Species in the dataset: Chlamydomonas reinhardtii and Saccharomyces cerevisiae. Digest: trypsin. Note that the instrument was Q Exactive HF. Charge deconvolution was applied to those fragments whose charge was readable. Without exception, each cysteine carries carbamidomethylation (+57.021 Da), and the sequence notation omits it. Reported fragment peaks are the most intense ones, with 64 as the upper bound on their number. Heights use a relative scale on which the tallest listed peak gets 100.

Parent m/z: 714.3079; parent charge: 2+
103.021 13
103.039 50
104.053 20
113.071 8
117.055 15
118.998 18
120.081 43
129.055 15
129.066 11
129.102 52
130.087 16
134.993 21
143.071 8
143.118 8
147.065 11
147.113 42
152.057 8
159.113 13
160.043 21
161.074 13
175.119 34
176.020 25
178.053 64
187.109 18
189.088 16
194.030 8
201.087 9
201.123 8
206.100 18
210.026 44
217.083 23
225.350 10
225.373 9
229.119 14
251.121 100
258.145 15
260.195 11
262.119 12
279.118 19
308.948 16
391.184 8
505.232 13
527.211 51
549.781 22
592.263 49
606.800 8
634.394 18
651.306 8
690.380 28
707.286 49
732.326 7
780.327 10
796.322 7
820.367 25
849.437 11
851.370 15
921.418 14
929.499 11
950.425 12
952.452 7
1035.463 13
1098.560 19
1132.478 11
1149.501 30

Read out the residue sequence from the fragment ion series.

With m/z 714.3079 and charge 2+, the precursor has a neutral mass of 1426.601 Da.

The y-ion series, read from the C-terminus, with a start of 19.018 (water plus a proton):
y1 147.113: +128.095 = K
y3 391.184: +244.071 = possibly D + E, or M(+15.99) + P
y4 505.232: +114.048 = N
y5 592.263: +87.031 = S
y6 707.286: +115.023 = D
y7 820.367: +113.081 = L/I
y8 921.418: +101.051 = T
y9 1035.463: +114.045 = N
y10 1149.501: +114.038 = N
What remains between the final y ion and the whole peptide (MH+)? 278.11 = possibly D + Y, or F + M

These steps get as far as {278.11}NNTLDSN{244.071}K, leaving the gaps open. Leu and Ile weigh the same, so both are written L.

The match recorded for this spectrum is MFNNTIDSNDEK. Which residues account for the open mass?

The gap of 278.11 is MF, calculated 278.109.
The gap of 244.071 is DE, calculated 244.070.
Total: 1426.603 Da calculated, 1426.601 Da from the precursor.

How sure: confident, 99%
Fragment matches:
mz,ion
251.121,a2
129.102,y1-H2O
707.286,y6
592.263,y5
120.081,Imm-F
147.113,y1
1149.501,y10
820.367,y7
104.053,Imm-M
279.118,b2
130.087,y1-NH3
258.145,y2-H2O
921.418,y8
1035.463,y9
505.232,y4
1132.478,y10-NH3
391.184,y3